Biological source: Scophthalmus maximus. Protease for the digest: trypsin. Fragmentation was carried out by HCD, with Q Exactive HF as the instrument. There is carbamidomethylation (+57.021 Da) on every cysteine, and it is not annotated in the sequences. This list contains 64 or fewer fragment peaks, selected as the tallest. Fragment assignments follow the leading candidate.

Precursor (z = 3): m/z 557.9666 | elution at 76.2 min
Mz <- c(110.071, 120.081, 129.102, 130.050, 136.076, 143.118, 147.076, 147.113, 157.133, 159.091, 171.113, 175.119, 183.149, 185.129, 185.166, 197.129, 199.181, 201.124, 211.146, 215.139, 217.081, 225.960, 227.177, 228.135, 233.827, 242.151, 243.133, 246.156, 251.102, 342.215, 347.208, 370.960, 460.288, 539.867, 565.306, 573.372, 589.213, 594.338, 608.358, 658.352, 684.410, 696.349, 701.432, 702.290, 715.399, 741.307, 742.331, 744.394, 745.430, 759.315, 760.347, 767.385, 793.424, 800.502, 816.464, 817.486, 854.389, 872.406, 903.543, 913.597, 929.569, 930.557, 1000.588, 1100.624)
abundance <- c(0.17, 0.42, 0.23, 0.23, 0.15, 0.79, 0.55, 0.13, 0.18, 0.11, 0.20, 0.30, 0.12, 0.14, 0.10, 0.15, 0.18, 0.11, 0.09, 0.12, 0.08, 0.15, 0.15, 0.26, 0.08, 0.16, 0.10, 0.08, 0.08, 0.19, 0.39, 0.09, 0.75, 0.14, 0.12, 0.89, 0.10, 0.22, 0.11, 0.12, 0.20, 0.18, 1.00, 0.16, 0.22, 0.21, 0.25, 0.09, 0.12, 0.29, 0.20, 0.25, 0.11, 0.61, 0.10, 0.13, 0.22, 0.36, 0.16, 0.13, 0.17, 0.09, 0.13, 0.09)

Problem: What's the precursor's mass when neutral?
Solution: 1670.878 Da. Working: subtract the proton mass 1.00728 from the m/z, then multiply by 3.

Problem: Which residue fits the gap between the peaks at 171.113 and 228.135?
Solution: Taking the difference yields 57.022, in agreement with glycine (G), residue mass 57.021.

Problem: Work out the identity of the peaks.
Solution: 175.119 is y1 +R, 246.156 is y2 +A, 347.208 is y3 +T, 460.288 is y4 +L, 573.372 is y5 +L, 701.432 is y6 +Q, 800.502 is y7 +V, 913.597 is y8 +I, 171.113 is b2 +GL, 228.135 is b3 +G, 759.315 is b8, 872.406 is b9 +I, 684.410 is y6-17, 342.215 is y6-18(2+), 741.307 is b8-18, 854.389 is b9-18, 143.118 is a2, 157.133 is AI-28 internal, 185.129 is AI internal, 197.129 is LT-18 internal, 199.181 is LL-28 internal, 215.139 is LT internal, 217.081 is TD internal, 227.177 is LL internal, 242.151 is QL internal

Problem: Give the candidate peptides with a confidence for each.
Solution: GLGTDEDAIVQLLTAR, 99%